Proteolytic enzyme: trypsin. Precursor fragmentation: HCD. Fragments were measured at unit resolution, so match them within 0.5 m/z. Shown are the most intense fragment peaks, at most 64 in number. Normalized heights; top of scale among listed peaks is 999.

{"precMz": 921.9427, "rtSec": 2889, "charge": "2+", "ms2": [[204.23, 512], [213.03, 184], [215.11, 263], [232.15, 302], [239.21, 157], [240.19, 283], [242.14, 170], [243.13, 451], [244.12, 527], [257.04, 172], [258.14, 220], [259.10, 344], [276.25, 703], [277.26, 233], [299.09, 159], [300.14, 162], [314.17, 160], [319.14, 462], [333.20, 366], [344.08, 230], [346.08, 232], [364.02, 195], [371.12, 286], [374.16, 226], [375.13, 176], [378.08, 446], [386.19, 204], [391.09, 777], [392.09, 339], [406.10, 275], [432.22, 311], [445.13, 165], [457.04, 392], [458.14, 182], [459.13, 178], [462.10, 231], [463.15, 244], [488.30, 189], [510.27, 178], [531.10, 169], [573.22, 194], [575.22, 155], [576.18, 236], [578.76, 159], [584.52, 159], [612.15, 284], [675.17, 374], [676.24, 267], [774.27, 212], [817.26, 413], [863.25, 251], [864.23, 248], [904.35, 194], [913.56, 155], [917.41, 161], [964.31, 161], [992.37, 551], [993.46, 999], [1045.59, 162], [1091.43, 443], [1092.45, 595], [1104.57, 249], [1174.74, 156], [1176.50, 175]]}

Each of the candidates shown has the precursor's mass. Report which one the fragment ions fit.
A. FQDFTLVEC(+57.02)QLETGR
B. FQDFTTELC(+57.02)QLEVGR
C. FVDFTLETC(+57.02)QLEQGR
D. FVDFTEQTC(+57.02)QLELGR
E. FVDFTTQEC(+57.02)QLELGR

Answer: A
A count of matched b and y ions gives 10 for A, 4 for B, 1 for C, 3 for D and 1 for E.

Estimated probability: 99%
Peak identities: b3 391.09; b2 276.25; y8 992.37; y9 1091.43; y3 333.20; b2-17 259.10; y7^2 432.22; y2 232.15; y2-17 215.11; y7 863.25; y4 462.10; b3-17 374.16; b2-18 258.14; a4 510.27; y4-17 445.13; y5 575.22